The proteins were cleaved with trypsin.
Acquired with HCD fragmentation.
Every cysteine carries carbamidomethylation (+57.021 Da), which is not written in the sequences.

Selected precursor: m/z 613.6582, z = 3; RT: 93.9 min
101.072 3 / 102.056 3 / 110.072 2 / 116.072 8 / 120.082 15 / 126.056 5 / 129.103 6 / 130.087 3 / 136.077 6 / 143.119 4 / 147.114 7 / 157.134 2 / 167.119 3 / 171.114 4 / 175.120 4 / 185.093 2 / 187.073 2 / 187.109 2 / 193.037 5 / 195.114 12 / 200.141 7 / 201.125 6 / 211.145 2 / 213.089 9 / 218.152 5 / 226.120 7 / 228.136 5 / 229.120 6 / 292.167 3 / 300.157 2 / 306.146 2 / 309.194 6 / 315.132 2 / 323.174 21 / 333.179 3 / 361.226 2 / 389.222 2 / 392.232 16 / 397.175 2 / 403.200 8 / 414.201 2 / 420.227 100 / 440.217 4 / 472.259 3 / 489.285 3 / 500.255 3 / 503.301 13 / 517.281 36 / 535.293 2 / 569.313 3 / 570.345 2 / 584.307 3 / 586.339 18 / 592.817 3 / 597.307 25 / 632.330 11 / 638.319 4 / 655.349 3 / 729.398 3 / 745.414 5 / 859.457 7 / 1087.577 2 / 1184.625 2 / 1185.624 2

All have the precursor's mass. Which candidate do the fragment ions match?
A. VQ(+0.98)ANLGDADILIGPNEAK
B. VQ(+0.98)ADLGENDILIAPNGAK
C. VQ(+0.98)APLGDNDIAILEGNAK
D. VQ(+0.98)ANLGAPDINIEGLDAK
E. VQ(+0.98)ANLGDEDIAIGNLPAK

D = VQ(+0.98)ANLGAPDINIEGLDAK. Matching the b and y ions to the spectrum gives 7 for A, 6 for B, 6 for C, 14 for D and 6 for E.

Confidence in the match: 0.95
Annotated peaks: 632.330: y6; 147.114: y1; 859.457: y8; 200.141: y2-H2O; 129.103: y1-H2O; 229.120: b2; 201.125: a2; 218.152: y2; 745.414: y7; 638.319: b7-NH3; 130.087: y1-NH3; 102.056: immonium E; 584.307: b6; 333.179: y3; 655.349: b7; 592.817: y11++; 300.157: b3; 414.201: b4; 1185.624: y11 isotope; 397.175: b4-NH3; 1087.577: y10; 1184.625: y11